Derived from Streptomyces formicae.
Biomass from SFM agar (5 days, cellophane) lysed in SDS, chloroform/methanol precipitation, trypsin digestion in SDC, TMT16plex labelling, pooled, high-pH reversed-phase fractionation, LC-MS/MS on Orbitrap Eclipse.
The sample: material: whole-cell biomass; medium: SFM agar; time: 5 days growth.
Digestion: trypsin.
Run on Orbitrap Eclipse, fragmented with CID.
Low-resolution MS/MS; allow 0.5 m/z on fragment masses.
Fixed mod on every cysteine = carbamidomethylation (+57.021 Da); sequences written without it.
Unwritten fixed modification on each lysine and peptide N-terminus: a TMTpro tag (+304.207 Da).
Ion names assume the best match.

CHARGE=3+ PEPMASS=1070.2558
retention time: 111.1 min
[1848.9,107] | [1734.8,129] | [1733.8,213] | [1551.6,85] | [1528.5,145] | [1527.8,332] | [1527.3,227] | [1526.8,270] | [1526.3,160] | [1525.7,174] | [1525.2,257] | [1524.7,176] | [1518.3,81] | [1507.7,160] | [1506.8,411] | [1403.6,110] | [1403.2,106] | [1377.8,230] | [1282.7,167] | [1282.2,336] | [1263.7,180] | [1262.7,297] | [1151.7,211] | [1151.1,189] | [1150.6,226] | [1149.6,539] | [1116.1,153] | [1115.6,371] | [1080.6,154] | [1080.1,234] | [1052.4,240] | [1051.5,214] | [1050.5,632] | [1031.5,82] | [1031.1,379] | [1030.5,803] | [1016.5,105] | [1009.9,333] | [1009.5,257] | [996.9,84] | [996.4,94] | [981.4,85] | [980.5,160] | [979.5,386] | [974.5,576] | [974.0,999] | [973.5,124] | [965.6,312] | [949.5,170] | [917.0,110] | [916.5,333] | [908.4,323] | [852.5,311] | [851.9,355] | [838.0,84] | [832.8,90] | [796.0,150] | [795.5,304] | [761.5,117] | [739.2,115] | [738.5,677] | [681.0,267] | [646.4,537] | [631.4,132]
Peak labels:
646.4 → y(6)
761.5 → y(7)
908.4 → y(8)
979.5 → y(9)
1050.5 → y(10)
1149.6 → y(11)
1262.7 → y(12)
1377.8 → y(13)
1506.8 → y(14)
1733.8 → y(16)
1848.9 → y(17)
1009.9 → y(19)++
1403.6 → y(23)++
965.6 → b(3)
631.4 → b(6)++
738.5 → b(8)++
795.5 → b(9)++
851.9 → b(10)++
916.5 → b(11)++
974.0 → b(12)++
1030.5 → b(13)++
1080.1 → b(14)++
1115.6 → b(15)++
1151.1 → b(16)++
1282.2 → b(18)++
1518.3 → b(23)++
681.0 → b(7)++ or y(13)-NH3++
980.5 → y(9) isotope
1051.5 → y(10) isotope
1150.6 → y(11) isotope
1263.7 → y(12) isotope
1507.7 → y(14) isotope
1734.8 → y(16) isotope
Best hit: VEKPQAVDNIEDIVAAFDGIMVAR
Estimated probability: 99%
Mods: only the fixed ones; Error: -0.1 ppm; Intensity explained: 65%; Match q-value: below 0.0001; Organism: Streptomyces formicae; Neutral mass: 3207.746 Da; Order taken from the database: E2-K3, P4-Q5, G19-A23